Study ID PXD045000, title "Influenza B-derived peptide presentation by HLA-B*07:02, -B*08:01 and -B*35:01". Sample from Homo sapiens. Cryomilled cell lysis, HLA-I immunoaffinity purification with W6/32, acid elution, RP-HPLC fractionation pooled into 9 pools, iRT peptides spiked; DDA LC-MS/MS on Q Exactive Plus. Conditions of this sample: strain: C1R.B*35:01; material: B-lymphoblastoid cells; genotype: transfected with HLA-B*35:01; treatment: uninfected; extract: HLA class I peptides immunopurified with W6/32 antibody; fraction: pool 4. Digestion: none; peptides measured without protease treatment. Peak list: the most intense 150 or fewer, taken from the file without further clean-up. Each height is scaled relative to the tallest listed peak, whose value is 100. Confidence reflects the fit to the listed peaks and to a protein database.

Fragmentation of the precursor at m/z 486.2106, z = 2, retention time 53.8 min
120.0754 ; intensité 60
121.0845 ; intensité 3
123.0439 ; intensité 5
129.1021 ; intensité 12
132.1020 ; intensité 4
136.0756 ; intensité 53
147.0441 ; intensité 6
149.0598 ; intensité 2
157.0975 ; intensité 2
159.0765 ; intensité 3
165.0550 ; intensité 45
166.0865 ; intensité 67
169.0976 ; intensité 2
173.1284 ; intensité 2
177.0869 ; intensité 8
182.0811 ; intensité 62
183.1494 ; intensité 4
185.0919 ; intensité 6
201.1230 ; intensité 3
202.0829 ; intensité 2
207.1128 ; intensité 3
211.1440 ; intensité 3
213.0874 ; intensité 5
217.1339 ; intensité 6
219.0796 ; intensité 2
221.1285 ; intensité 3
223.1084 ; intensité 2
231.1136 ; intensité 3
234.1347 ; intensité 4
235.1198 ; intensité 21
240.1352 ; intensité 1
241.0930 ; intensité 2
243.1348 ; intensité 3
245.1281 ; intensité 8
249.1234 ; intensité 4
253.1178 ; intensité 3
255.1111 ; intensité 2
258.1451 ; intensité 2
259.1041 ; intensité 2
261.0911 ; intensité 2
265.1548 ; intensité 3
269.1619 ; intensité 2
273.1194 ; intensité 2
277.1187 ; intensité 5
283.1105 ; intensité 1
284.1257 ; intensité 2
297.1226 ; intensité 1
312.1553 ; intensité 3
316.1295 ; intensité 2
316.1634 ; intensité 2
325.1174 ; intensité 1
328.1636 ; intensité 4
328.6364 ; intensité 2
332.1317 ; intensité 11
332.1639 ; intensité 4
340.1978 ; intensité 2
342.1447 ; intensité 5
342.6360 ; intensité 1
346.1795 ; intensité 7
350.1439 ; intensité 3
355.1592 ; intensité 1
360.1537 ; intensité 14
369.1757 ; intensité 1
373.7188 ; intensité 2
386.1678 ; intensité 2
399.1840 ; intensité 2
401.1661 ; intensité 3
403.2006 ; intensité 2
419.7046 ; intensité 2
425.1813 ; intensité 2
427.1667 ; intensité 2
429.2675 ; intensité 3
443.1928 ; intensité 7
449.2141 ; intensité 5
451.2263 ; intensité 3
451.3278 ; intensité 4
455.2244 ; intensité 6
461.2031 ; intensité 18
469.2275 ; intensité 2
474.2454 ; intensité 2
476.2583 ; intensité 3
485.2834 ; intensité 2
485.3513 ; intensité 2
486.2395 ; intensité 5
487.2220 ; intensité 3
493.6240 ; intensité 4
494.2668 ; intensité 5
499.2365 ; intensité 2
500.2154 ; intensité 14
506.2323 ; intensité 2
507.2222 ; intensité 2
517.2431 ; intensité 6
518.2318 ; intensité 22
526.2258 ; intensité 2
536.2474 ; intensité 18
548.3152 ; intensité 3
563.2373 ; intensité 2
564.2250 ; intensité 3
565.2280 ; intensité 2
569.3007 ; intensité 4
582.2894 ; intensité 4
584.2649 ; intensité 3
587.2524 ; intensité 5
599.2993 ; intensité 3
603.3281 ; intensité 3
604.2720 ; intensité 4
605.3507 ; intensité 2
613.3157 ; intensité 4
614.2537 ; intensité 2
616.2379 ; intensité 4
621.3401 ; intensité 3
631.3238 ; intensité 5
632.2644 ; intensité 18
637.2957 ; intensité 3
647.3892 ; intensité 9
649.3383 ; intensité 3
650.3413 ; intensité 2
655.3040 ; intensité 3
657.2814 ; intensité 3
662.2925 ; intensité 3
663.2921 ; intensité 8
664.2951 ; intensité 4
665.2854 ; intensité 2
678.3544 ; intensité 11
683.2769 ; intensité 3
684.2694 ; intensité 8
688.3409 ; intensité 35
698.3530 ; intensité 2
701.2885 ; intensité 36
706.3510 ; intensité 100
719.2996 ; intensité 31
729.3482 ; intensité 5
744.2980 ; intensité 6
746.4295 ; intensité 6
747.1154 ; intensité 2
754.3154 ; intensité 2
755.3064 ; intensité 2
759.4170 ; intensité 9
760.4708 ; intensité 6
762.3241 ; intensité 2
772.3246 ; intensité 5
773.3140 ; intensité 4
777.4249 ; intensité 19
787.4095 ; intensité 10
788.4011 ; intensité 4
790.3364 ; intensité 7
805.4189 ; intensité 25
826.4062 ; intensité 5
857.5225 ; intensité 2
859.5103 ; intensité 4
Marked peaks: 182.0811 y1 | 136.0756 Y immonium | 701.2885 b7-H2O | 719.2996 b7 | 632.2644 b6 | 461.2031 b4 | 500.2154 b5-H2O | 360.1537 b3 | 443.1928 b4-H2O | 790.3364 b8 | 185.0919 a2 | 517.2431 PFTGN internal | 213.0874 b2 | 772.3246 b8-H2O | 342.1447 b3-H2O | 604.2720 a6 | 773.3140 b8-NH3 | 332.1639 a3 | 253.1178 y2 | 614.2537 b6-H2O | 403.2006 PFTG internal | 273.1194 TGN internal | 255.1111 TGN-H2O internal | 259.1041 GNS internal | 241.0930 GNS-H2O internal
Peptide matches:
1. DPFTGNSAY (secure)
PTMs: none | Formula: C43H58N10O16 | Calculated monoisotopic mass: 970.4032 Da | Precursor error: +3.5 ppm | Cleavages seen: 6 of 8 | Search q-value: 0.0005 | Source protein: Phospholipase A-2-activating protein (PLAA, Q9Y263) | Protein positions: 515-523 | Species: Homo sapiens | Measured neutral mass: 970.407 Da | Residues whose order the peaks leave open: D1-P2, G5-N6